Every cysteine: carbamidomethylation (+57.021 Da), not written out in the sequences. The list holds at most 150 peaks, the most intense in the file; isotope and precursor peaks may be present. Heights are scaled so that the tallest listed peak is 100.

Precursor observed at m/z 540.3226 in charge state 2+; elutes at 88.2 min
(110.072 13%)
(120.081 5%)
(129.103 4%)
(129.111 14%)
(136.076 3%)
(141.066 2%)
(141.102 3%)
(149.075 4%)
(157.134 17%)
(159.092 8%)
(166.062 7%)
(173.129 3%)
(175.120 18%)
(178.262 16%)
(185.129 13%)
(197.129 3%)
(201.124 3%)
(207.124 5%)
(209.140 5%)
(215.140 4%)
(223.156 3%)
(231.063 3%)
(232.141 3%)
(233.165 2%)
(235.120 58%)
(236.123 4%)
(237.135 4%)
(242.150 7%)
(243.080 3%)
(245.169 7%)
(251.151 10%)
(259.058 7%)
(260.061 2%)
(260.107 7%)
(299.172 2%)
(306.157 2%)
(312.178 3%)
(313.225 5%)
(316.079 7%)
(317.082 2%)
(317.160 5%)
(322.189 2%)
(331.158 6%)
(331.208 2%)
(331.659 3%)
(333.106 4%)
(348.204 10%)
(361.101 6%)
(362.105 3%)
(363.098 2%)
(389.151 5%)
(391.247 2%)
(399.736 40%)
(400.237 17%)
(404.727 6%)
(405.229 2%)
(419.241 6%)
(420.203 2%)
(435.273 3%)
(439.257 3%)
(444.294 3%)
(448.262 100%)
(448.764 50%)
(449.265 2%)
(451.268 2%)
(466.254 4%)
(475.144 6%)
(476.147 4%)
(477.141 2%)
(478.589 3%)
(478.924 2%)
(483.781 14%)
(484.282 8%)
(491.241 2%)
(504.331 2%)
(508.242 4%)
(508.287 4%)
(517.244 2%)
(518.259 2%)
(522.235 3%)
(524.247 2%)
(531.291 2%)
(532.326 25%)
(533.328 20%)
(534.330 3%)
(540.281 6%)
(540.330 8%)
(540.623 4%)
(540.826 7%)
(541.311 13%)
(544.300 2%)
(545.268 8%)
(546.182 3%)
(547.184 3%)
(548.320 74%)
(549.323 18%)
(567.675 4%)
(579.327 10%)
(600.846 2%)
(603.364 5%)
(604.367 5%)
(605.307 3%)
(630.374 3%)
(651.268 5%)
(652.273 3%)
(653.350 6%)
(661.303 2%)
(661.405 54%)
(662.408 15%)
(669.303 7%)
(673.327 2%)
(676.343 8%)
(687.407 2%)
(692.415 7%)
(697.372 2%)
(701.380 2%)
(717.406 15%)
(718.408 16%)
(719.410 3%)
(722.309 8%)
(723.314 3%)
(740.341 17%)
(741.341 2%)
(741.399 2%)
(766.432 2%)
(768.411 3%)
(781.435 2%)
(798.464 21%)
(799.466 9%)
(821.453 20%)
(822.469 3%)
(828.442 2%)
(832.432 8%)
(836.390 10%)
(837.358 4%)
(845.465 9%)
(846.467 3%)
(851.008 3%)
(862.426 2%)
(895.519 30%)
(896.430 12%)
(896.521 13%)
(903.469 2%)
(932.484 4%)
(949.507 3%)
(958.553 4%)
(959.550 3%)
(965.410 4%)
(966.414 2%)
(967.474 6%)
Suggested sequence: IAPHLPYLR, probability 99%
Modified residues: none; Error: +1.8 ppm; Matched intensity: 54%; Backbone bonds with an ion: 7 of 8; Protein match: Two-component response regulator protein (tcrX, Q2K547); Residues: 7-15; Species: Rhizobium etli
Peak labels: 110.07 = H immonium; 136.08 = Y immonium; 157.13 = a2; 175.12 = y1; 185.13 = b2; 207.12 = internal-PH-CO; 223.16 = internal-HL-CO; 235.12 = internal-PH; 236.12 = internal-PH isotope; 251.15 = internal-HL; 306.16 = internal-APH; 331.21 = y5^2+; 348.20 = internal-PHL; 391.25 = a4; 399.74 = y6^2+; 400.24 = y6^2+ isotope; 419.24 = b4; 448.26 = y7^2+; 448.76 = y7^2+ isotope; 449.27 = y7^2+ 2nd isotope; 451.27 = y3; 483.78 = y8^2+; 484.28 = y8^2+ isotope; 504.33 = a5; 531.29 = y4-NH3; 532.33 = b5; 548.32 = y4; 549.32 = y4 isotope; 661.41 = y5; 662.41 = y5 isotope; 781.44 = y6-NH3; 798.46 = y6; 799.47 = y6 isotope; 895.52 = y7; 896.52 = y7 isotope

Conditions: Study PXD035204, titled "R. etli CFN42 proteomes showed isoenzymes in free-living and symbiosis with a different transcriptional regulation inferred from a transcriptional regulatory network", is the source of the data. Organism of origin: Rhizobium etli CFN 42. Experimental condition: strain: CFN42; material: free-living cells; setting: free-living culture; time: 6 h growth; medium: minimal medium with ammonium chloride and succinate. Proteins were cut into peptides with trypsin. Spectra were recorded on LTQ using HCD fragmentation.